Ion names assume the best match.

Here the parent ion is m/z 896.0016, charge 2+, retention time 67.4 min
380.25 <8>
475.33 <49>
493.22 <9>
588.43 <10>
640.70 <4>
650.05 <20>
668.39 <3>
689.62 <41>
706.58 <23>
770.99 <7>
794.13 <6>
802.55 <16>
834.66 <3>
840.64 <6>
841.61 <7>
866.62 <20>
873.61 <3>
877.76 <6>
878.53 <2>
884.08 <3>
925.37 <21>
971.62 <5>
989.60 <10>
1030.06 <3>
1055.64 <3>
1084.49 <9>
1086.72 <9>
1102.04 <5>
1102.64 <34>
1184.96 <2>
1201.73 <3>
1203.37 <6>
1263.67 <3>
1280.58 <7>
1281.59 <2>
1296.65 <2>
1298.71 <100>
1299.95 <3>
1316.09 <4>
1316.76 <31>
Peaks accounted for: b6 at 588.43, y6 or b7 at 689.62, y7 at 802.55, b10-18 at 971.62, b10 at 989.60, b11-18 or y10-18 at 1084.49, y10 or b11 at 1102.64, b12 at 1201.73
Interpretation: SRSLSGTGRSLVGSWLK, 0.55
Neutral mass: 1789.989 Da

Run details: Origin (species): Homo sapiens. The sample: strain: PC-3; material: cells; health: lung adenocarcinoma. Digestion was done with trypsin. Mass spectrometer: LTQ Orbitrap. Fragmentation method: CID. Fragment tolerance: 0.5 m/z.